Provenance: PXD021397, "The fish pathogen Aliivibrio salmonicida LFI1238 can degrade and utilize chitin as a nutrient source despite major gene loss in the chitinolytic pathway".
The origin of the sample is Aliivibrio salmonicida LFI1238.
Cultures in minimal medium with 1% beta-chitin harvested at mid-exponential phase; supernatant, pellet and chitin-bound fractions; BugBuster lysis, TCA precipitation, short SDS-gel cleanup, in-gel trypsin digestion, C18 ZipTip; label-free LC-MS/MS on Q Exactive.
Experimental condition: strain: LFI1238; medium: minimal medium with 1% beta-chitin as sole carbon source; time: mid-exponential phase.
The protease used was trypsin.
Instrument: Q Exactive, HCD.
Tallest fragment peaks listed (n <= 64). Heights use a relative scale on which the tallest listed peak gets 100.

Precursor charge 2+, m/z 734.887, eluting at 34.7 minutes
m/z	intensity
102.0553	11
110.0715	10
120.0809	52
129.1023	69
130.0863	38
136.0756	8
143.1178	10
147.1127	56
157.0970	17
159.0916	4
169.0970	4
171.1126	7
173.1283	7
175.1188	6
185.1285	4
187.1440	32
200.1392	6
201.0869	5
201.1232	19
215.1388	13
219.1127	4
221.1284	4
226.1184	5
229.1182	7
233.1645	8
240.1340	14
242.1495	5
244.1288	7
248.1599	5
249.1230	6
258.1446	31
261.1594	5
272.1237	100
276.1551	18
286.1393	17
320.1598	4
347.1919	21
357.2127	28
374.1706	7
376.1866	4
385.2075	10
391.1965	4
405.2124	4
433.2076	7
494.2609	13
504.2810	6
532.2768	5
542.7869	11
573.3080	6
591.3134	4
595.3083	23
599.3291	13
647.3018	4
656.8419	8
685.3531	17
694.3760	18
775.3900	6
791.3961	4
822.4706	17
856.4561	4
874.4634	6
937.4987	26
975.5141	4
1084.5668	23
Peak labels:
y1 +K: 147.1127
y2 +E: 276.1551
y3 +A: 347.1919
y4 +F: 494.2609
y5 +T: 595.3083
y6 +V: 694.3760
y7 +K: 822.4706
y8 +D: 937.4987
y9 +F: 1084.5668
y9²⁺: 542.7869
y10²⁺ +L: 599.3291
y11²⁺ +D: 656.8419
y12²⁺ +G: 685.3531
b2 +VG: 157.0970
b3 +D: 272.1237
b4 +L: 385.2075
b5 +F: 532.2768
b6 +D: 647.3018
b8 +KV: 874.4634
b9 +T: 975.5141
y1-NH3: 130.0863
y2-H2O: 258.1446
b8-H2O: 856.4561
a2: 129.1023
a3: 244.1288
a4: 357.2127
a5: 504.2810
int. VT-CO: 173.1283
int. AE: 201.0869
int. VT: 201.1232
int. FA: 219.1127
int. TF-CO: 221.1284
int. DL: 229.1182
int. LF-CO: 233.1645
int. TF: 249.1230
int. LF: 261.1594
int. GDL: 286.1393
int. TFA: 320.1598
int. DLF: 376.1866
int. FDK: 391.1965
int. GDLF: 433.2076
imm. E: 102.0553
imm. F: 120.0809
Assignment: VGDLFDKVTFAEK
Certainty: very strong, 99%
Chemical formula: C68H105N15O21
Matched intensity: 82%
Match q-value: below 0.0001
Observed mass: 1467.759 Da
Order taken from the database: none